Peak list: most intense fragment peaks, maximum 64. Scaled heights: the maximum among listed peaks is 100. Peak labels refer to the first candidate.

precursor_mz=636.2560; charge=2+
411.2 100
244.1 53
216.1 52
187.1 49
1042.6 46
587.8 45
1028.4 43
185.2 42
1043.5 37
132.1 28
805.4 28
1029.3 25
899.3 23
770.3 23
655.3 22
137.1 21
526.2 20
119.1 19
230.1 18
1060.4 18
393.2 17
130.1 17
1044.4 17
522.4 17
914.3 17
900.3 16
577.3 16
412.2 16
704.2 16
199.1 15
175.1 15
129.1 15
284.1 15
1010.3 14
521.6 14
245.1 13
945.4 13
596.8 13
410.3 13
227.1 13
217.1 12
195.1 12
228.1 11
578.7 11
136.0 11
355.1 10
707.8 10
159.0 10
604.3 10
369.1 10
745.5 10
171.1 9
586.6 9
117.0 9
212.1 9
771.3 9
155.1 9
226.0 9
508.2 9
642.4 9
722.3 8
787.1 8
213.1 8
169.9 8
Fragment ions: 185.2 -> y1 +R(+10.01), 411.2 -> y3 +PE, 526.2 -> y4 +D, 655.3 -> y5 +E, 770.3 -> y6 +D, 899.3 -> y7 +E, 1028.4 -> y8 +E, 244.1 -> b2 +GW, 393.2 -> y3-H2O, 508.2 -> y4-H2O, 226.0 -> b2-H2O, 355.1 -> b3-H2O, 216.1 -> a2, 159.0 -> W immonium, 412.2 -> y3 isotope, 771.3 -> y6 isotope, 900.3 -> y7 isotope, 1029.3 -> y8 isotope
Best candidate: GWEEDEDPER(+10.01)
Est. probability: 99%
Lower-ranked matches: none
Mods: a heavy SILAC label on R10 | Monoisotopic mass: 1270.4977 Da | Precursor error: -0.2 ppm | Share of listed intensity explained: 40% | Protein: U4/U6.U5 tri-snRNP-associated protein 1 (SART1, O43290) | Taxon: Homo sapiens | Precursor neutral mass: 1270.497 Da | Order not shown by the fragments: G1-W2, P8-E9

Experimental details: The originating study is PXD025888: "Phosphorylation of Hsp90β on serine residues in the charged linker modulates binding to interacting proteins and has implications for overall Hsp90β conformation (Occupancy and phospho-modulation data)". Source species: Homo sapiens. Acquisition instrument: Orbitrap Fusion. MS2 resolution: low (0.5 m/z tolerance).